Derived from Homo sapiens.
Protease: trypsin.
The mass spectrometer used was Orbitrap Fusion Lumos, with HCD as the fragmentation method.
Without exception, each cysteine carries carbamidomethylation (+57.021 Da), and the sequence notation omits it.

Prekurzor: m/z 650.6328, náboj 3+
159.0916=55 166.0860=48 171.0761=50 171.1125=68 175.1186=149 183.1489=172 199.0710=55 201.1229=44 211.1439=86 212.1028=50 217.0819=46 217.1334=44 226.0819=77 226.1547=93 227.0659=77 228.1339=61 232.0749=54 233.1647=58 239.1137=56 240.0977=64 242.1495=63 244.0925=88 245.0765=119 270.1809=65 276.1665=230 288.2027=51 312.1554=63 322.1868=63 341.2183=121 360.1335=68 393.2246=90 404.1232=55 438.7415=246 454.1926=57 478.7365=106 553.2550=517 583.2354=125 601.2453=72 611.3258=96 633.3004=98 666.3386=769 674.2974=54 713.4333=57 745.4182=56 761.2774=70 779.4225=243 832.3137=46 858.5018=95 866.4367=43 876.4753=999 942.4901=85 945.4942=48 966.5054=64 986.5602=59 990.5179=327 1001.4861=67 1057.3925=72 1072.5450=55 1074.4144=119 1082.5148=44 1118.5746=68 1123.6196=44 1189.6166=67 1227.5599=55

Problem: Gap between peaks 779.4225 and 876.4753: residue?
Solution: The residue mass of proline (P) is 97.0528, which matches the gap of 97.0528.

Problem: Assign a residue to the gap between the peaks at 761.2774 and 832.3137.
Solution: The gap amounts to 71.0363; the matching residue is alanine (A) at residue mass 71.0371.

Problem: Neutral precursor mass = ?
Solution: 1948.877 Da; that is (m/z − 1.00728) times 3.

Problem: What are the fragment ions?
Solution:
* 175.12 = y1
* 322.19 = y2
* 393.22 = y3
* 553.26 = y4
* 666.34 = y5
* 779.42 = y6
* 876.48 = y7
* 438.74 = y7^2+
* 990.52 = y8
* 1118.57 = y9
* 1189.62 = y10
* 245.08 = b2
* 601.25 = b5
* 761.28 = b6
* 832.31 = b7
* 1074.41 = b9
* 227.07 = b2-H2O
* 454.19 = b4-H2O
* 583.24 = b5-H2O
* 1057.39 = b9-NH3
* 217.08 = a2
* 183.15 = internal PL-CO
* 211.14 = internal PL
* 212.10 = internal NP
* 226.08 = internal NE-H2O
* 228.13 = internal IN
* 232.07 = internal CA
* 244.09 = internal NE
* 360.13 = internal CAQ
* 404.12 = internal NEC

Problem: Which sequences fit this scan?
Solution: EDINECAQNPLLCAFR (99%)

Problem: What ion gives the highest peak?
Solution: m/z 876.4753 corresponds to y7, i.e. the last 7 residues (PLLCAFR), charge 1+.

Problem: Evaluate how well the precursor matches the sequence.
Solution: The theoretical m/z is 650.6330, which gives an error of -0.3 ppm.